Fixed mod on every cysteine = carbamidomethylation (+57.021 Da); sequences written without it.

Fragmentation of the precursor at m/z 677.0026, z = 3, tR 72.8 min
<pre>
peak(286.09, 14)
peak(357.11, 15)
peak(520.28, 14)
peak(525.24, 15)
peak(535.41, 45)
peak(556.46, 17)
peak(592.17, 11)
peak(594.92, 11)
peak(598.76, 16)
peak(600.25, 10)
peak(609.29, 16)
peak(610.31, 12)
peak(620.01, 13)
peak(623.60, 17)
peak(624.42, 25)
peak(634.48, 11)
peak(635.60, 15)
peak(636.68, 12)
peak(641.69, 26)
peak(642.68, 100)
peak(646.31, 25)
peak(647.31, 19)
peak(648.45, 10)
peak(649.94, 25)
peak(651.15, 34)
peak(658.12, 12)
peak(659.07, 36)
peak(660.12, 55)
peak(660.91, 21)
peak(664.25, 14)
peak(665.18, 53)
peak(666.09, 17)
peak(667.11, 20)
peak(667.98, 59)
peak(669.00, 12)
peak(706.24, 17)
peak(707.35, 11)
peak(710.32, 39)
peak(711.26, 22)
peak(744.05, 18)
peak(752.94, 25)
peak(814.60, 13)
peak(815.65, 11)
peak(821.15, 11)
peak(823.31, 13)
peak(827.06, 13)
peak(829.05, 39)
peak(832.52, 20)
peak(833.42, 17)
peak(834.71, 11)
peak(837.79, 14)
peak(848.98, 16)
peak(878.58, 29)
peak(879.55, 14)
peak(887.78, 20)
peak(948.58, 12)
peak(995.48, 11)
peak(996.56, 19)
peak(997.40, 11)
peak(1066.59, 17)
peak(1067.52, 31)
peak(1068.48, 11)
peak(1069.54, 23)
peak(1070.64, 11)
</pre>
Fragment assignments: y5 609.29, y6 710.32, y7 823.31, y13++ 752.94, y15++ 837.79, y16++ 887.78, b6 525.24, b13++ 660.12, b16++ 848.98, y15-H2O++ 829.05, y6 13C 711.26
Candidate: AALVGLYQDGSMLTFEGEK, probability 0.90
Theoretical neutral mass: 2027.9874 Da
Error: -0.7 ppm
Backbone bonds with an ion: 7 of 18
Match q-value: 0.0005
Precursor neutral mass: 2027.986 Da
Order not shown by the fragments: A1-L3, G5-L6, Y7-M12, F15-E16, G17-K19

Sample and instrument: Proteins were cut into peptides with trypsin. For these spectra the fragmentation method was CID. The fragment scans are low resolution (about ±0.5 m/z).